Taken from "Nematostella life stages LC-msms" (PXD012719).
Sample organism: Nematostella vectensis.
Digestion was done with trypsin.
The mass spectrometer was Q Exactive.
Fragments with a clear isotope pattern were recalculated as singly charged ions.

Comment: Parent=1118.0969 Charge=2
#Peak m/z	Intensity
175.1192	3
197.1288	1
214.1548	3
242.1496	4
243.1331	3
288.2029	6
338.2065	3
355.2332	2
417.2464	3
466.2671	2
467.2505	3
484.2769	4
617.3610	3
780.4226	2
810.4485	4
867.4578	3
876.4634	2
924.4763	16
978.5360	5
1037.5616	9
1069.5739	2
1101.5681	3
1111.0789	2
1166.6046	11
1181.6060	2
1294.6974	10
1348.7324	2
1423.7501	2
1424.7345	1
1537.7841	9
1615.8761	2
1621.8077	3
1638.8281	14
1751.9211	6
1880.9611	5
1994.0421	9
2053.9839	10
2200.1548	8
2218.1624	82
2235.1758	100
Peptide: QLLELTNEKELGSYTVEIR (near certain, 99%)
Mods: none
Formula: C98H163N25O34
Share of listed intensity explained: 66%
Bonds covered: 16 of 18
Order not fixed by the main ion series: Q1-L2, T15-V16
Interpreted peaks:
* 2235.1758 = precursor
* 924.4763 = y8
* 1638.8281 = y14
* 1166.6046 = y10
* 1294.6974 = y11
* 1037.5616 = y9
* 1994.0421 = y17
* 1537.7841 = y13
* 288.2029 = y2
* 1751.9211 = y15
* 1880.9611 = y16
* 484.2769 = b4
* 242.1496 = b2
* 467.2505 = b4-NH3
* 175.1192 = y1
* 417.2464 = y3
* 867.4578 = y7
* 617.3610 = y5
* 214.1548 = a2
* 338.2065 = b3-NH3
* 1621.8077 = y14-NH3
* 355.2332 = b3
* 876.4634 = y15 2+
* 1181.6060 = b10-NH3
* 1423.7501 = y12
* 466.2671 = b4-H2O
* 780.4226 = y6